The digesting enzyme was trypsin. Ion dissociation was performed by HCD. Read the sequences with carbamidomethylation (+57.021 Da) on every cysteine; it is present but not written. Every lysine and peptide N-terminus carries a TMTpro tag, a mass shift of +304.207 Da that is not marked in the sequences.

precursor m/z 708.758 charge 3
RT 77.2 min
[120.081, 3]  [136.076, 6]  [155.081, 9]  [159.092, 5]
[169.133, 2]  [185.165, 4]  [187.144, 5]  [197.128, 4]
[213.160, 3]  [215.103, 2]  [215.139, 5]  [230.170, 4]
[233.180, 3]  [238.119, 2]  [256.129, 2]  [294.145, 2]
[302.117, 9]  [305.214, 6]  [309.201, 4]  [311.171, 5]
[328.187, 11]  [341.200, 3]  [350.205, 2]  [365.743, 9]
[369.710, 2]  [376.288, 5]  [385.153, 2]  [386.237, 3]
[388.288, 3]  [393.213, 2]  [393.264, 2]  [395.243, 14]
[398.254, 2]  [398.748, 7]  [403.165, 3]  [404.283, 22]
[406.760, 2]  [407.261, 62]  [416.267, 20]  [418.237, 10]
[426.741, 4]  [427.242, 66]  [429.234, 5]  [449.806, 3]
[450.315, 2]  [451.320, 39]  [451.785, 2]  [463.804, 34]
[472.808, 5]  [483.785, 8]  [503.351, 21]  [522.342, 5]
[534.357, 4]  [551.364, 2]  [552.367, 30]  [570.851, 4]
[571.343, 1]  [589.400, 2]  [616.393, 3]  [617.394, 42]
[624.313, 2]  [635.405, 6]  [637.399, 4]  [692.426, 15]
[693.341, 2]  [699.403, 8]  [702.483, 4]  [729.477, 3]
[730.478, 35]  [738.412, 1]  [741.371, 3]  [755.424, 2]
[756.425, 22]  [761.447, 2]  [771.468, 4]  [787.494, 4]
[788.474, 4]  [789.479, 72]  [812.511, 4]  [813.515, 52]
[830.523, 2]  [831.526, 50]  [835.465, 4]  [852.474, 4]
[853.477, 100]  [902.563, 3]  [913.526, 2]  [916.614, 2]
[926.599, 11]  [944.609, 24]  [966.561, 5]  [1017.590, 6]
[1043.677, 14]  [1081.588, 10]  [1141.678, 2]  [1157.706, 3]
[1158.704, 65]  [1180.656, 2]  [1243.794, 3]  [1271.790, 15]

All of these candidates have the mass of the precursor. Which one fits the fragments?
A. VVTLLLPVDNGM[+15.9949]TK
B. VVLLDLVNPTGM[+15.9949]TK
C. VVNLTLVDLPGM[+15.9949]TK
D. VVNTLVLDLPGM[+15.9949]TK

Option C. b and y ions that find a matching peak: 7 for A, 8 for B, 20 for C and 17 for D.

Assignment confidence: 99%
Fragment annotation:
PG internal: 155.081
LV-CO internal: 185.165
LT-CO internal: 187.144
LT-H2O internal: 197.128
LV internal: 213.160
VD internal: 215.103
LT internal: 215.139
PGM[+15.9949] internal: 302.117
cleaved tag: 305.214
LVD internal: 328.187
y3-H2O++: 341.200
y3++: 350.205
y4-H2O++: 369.710
a1+: 376.288
y5-CH4SO++: 395.243
PGM[+15.9949]T internal: 403.165
b1+: 404.283
y5-H2O++: 418.237
y5++: 427.242
TLVD internal: 429.234
y1+: 451.320
y6-CH4SO++: 451.785
y6++: 483.785
b2+: 503.351
y2-H2O+: 534.357
y2+: 552.367
a3+: 589.400
b3+: 617.394
y3-CH4SO+: 635.405
y4-CH4SO+: 692.426
y3+: 699.403
a4+: 702.483
b4+: 730.478
y4-H2O+: 738.412
y4+: 756.425
y5-CH4SO+: 789.479
b5-H2O+: 813.515
b5+: 831.526
y5-H2O+: 835.465
y13-NH3++: 852.474
y5+: 853.477
y6-CH4SO+: 902.563
a6+: 916.614
b6-H2O+: 926.599
b6+: 944.609
y6+: 966.561
y7-CH4SO+: 1017.590
b7+: 1043.677
y7+: 1081.588
b8-NH3+: 1141.678
b8+: 1158.704
y8+: 1180.656
a9+: 1243.794
b9+: 1271.790